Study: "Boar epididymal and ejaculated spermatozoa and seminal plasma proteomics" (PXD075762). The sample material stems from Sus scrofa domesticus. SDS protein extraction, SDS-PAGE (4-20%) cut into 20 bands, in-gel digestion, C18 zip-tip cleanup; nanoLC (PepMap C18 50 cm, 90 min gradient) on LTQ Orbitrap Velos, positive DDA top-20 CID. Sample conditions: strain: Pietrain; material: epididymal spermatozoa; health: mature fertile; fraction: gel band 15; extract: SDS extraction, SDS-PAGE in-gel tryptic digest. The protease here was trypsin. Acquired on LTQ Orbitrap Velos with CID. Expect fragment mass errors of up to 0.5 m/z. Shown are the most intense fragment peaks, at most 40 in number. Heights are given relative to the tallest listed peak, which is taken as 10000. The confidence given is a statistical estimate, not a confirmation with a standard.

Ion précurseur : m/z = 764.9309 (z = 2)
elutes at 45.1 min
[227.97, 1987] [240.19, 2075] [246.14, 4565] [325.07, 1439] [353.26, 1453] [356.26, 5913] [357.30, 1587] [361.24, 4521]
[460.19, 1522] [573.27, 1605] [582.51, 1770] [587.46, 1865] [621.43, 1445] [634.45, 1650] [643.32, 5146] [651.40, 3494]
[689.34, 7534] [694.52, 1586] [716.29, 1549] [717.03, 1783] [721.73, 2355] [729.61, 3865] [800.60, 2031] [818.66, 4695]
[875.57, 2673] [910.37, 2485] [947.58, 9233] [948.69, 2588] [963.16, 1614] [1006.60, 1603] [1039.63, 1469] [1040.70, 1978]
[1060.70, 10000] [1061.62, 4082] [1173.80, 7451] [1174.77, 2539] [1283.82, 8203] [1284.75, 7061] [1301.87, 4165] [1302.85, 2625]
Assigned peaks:
246.14 → y2
356.26 → b3
357.30 → b3 13C
361.24 → y3
582.51 → b5
587.46 → y10^2+
651.40 → y11^2+
689.34 → y6
694.52 → b6-NH3
800.60 → y7-H2O
818.66 → y7
947.58 → y8
948.69 → y8 13C
1040.70 → b9
1060.70 → y9
1061.62 → y9 13C
1173.80 → y10
1174.77 → y10 13C
1283.82 → b11
1284.75 → b11 13C
1301.87 → y11
1302.85 → y11 13C
Assignment: VQQILEESLKDVK
How sure: 99%
PTMs: none; Calculated monoisotopic mass: 1527.8508 Da; Precursor error: -2.3 ppm; Share of listed intensity explained: 73%; Bonds covered: 9 of 12; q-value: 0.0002; Precursor neutral mass: 1527.847 Da; Residues the ladder does not order: V1-Q2, S8-L9, V12-K13